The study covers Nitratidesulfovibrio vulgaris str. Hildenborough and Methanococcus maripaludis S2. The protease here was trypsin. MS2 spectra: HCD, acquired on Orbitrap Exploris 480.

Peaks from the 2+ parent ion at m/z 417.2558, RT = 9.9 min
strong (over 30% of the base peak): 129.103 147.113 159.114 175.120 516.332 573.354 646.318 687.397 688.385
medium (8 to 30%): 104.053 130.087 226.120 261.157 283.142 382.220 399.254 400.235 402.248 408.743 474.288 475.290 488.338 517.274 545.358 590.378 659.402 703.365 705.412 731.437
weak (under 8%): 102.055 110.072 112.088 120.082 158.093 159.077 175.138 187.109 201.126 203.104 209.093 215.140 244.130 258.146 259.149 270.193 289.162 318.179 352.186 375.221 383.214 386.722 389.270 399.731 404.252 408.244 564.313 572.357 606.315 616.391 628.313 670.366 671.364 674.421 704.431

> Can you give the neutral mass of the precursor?
(m/z − 1.00728) × 2 = 832.497 Da.

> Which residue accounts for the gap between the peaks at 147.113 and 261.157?
The separation is 114.044, consistent with asparagine (N) at residue mass 114.043.

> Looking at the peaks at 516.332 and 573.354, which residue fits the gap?
Taking the difference yields 57.022, in agreement with glycine (G), residue mass 57.021.

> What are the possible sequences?
RIFVGNK
Assignment confidence: 0.98

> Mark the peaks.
[(112.088, "immonium R-NH3"), (120.082, "immonium F"), (129.103, "y1-H2O"), (130.087, "y1-NH3"), (147.113, "y1"), (244.130, "y2-NH3"), (261.157, "y2"), (270.193, "b2"), (318.179, "y3"), (389.270, "a3"), (399.254, "b3-H2O"), (400.235, "b3-NH3"), (408.743, "precursor-NH3 2+"), (488.338, "a4"), (516.332, "b4"), (545.358, "a5"), (564.313, "y5"), (573.354, "b5"), (659.402, "a6"), (670.366, "b6-NH3"), (687.397, "b6")]

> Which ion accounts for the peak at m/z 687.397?
It is b6 at m/z 687.397: the first 6 residues (RIFVGN), charge 1+.